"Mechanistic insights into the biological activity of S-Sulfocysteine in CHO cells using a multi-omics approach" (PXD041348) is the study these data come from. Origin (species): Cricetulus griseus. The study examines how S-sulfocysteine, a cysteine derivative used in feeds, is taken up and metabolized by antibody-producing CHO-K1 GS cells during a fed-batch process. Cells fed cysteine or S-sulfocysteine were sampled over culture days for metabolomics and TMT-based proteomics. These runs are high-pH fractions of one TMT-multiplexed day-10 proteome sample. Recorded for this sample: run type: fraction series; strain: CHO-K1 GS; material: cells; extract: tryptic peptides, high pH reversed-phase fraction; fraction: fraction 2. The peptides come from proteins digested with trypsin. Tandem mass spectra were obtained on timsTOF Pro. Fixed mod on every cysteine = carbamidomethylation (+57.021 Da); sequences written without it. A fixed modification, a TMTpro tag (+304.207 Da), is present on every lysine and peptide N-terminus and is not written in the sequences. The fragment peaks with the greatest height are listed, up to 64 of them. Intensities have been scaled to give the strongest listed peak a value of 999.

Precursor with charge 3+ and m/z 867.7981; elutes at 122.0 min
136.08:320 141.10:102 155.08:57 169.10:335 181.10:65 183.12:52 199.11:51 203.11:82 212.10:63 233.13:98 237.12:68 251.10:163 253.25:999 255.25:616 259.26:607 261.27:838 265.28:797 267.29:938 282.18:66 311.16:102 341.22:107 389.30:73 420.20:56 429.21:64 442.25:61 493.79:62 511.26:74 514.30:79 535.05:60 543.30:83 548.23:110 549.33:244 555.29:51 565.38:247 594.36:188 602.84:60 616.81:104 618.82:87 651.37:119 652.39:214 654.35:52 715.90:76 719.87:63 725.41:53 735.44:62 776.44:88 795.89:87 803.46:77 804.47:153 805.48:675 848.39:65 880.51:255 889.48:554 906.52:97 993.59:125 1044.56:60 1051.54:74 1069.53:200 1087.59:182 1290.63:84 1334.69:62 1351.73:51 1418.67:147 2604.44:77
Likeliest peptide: LMPENPTYGETAIEVSNK
Match confidence: 90%
Alternatives: none
Mods: only the fixed ones
Mass error: +2.8 ppm
Bond coverage: 7 of 17
Precursor neutral mass: 2600.372 Da
Residues whose order the peaks leave open: L1-M2, P3-N5, P6-T7, G9-A12, E14-V15, S16-K18
Peak labels:
mz,ion
136.08,Y immonium
549.33,b2+
652.39,y3+
880.51,y5+
889.48,b5+
993.59,y6+
1087.59,b7+
1290.63,b9-NH3+
1334.69,y10-NH3+
1351.73,y10+
1418.67,b10-H2O+